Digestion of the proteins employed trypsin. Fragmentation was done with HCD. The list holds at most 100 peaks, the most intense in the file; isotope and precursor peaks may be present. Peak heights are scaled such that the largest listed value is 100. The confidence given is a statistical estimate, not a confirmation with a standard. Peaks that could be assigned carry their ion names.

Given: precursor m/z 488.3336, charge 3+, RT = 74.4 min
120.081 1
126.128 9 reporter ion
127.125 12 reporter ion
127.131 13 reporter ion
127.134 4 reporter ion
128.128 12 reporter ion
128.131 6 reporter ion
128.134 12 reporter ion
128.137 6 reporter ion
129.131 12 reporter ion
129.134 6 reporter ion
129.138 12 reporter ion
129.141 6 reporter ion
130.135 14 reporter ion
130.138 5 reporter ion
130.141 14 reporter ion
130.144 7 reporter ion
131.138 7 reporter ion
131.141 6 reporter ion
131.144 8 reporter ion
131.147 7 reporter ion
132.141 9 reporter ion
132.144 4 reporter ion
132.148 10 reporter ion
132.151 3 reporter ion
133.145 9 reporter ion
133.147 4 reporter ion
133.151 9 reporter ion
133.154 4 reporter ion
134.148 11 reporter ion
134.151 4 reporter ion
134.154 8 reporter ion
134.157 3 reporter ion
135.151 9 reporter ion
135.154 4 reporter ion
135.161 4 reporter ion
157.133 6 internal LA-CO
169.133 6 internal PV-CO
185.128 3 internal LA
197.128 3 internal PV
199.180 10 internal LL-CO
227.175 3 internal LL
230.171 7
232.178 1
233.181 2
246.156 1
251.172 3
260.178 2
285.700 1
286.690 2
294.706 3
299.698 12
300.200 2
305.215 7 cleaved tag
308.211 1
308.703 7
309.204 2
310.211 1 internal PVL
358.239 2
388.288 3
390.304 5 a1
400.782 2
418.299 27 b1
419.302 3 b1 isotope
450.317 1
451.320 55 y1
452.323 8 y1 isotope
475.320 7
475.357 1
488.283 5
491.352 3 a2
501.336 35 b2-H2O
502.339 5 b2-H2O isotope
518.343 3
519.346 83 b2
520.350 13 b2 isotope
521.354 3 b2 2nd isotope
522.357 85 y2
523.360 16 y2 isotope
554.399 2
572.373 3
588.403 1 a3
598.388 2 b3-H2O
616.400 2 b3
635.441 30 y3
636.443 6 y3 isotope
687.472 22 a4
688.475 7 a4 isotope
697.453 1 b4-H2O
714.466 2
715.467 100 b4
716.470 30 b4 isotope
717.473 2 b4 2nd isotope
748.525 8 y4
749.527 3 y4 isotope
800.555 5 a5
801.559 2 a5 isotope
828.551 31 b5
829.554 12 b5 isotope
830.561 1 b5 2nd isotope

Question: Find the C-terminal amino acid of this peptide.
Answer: Residue: lysine (K).

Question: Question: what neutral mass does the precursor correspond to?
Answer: 1461.979 Da, obtained as 3 × (m/z − 1.00728).

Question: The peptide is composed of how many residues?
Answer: 8 residues long.

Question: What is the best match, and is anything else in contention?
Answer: [+304.2071]-LTPVLLAK[+304.2071] (0.99)

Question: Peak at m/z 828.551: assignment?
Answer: The peak at m/z 828.551 belongs to b5, i.e. the first 5 residues (LTPVL), charge 1+.

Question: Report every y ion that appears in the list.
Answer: y1, y2, y3 and y4.

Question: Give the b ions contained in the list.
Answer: b1, b2, b3, b4 and b5.